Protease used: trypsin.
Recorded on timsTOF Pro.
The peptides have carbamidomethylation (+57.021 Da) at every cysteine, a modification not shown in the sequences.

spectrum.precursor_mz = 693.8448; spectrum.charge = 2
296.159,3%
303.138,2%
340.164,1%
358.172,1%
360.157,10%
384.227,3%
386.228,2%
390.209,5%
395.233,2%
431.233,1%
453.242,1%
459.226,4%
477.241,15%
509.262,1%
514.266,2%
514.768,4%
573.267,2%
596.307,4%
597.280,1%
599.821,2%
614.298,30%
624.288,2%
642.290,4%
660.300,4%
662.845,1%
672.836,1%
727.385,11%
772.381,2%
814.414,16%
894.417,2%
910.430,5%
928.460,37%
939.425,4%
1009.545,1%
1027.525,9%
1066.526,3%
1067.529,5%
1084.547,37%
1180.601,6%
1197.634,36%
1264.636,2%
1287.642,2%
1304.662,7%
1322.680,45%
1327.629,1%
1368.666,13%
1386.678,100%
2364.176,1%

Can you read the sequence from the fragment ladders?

The precursor has m/z 693.8448 and charge 2+, which gives a neutral mass of 1385.675 Da.

Reading the y ions from the C-terminus, with water plus a proton (19.018) as the start:
y? 390.209: +371.191 = a gap, not read here
y? 477.241: +87.032 = S
y? 614.298: +137.057 = H
y? 727.385: +113.087 = L/I
y? 814.414: +87.029 = S
y? 928.460: +114.046 = N
y? 1027.525: +99.065 = V
y? 1084.547: +57.022 = G
y? 1197.634: +113.087 = L/I
Between the last y ion and the whole peptide (MH+): 189.05 = M(+15.99) with the terminal +42.01

The b-ion series, read from the N-terminus, with a start of 1.007 (one proton):
b? 303.138: +302.131 = a gap, not read here
b? 360.157: +57.019 = G
b? 459.226: +99.069 = V
b? 573.267: +114.041 = N
b? 660.300: +87.033 = S

Combined: (ac)-M(ox)LGVNSLHS(371.191 Da). These steps give only the mass of each gap. Each L may be isoleucine.

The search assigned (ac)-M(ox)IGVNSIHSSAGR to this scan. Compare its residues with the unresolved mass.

SAGR weighs 371.192, for the gap of 371.191.
Calculated mass 1385.672 Da; observed 1385.675 Da.

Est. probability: 99%
Labelled peaks:
m/z 296.16: b3-CH4SO
m/z 303.14: b2
m/z 358.17: internal GVNS
m/z 360.16: b3
m/z 390.21: y4
m/z 431.23: a4
m/z 459.23: b4
m/z 477.24: y5
m/z 514.27: y10 2+
m/z 573.27: b5
m/z 614.30: y6
m/z 642.29: b6-H2O
m/z 660.30: b6
m/z 727.39: y7
m/z 814.41: y8
m/z 928.46: y9
m/z 1027.53: y10
m/z 1066.53: y11-H2O
m/z 1067.53: y11-NH3
m/z 1084.55: y11
m/z 1180.60: y12-NH3
m/z 1197.63: y12
m/z 1386.68: precursor